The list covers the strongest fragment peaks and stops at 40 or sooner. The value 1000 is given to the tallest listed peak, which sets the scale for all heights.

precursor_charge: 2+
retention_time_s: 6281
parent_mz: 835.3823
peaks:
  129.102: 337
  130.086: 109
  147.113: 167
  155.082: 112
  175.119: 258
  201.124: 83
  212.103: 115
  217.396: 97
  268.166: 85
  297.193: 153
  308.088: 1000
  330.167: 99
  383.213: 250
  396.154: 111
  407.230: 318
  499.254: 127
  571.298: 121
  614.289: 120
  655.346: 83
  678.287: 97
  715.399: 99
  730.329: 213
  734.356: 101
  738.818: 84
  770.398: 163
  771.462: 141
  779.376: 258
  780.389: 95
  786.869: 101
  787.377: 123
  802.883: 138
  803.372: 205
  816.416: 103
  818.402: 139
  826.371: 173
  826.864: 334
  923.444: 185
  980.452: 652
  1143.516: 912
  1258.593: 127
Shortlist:
  SDGPGIYGSGPPSDAHR [0.90]
Chemical formula: C70H104N22O26
Error: +0.5 ppm
Cleavages seen: 7 of 16
Protein match: 5'-3' exoribonuclease (xrn2, A0A0R4ISJ3)
Residues: 832-848
Measured neutral mass: 1668.750 Da
Stretches of unproven order: S1-D2, G3-I6, S9-G10, P11-D14, A15-H16
Peak labels: 155.082 int GP, 175.119 y1, 212.103 int GPG, 268.166 int PGI, 383.213 y3, 396.154 b5-H2O, 734.356 y15++, 779.376 y7, 818.402 y8-H2O, 826.371 parent-H2O++, 826.864 parent-NH3++, 923.444 y9, 980.452 y10, 1143.516 y11

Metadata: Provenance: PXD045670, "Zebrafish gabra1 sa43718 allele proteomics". The sample material stems from Danio rerio. Recorded for this sample: material: whole brain homogenate. Proteins were subjected to digestion with trypsin. The peptides were measured on Q Exactive.